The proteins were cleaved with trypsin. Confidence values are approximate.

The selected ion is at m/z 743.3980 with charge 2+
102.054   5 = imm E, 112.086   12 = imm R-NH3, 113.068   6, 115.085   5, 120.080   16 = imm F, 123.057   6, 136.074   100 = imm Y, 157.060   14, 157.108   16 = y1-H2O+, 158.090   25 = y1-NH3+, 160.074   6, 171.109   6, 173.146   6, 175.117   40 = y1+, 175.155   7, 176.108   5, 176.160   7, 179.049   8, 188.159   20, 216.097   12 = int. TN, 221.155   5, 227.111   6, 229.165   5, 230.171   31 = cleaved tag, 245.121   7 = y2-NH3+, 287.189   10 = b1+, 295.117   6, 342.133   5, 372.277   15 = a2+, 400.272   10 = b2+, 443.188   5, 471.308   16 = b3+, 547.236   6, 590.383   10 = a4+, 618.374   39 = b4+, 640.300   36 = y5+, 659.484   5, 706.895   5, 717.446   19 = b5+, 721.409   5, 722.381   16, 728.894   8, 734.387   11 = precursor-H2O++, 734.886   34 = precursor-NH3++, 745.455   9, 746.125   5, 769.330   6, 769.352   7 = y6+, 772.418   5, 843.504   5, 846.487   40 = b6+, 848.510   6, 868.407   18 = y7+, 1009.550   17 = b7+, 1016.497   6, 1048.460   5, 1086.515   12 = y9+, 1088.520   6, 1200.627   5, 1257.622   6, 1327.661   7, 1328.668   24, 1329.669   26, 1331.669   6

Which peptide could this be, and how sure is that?
(tmt)-GLAFVEYTNSR
Reliability: confident

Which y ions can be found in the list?
y1, y5, y6, y7 and y9.

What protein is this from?
RRM domain-containing protein (HaLaN_06153, A0A699YKK7, Haematococcus lacustris), residues 10 to 20.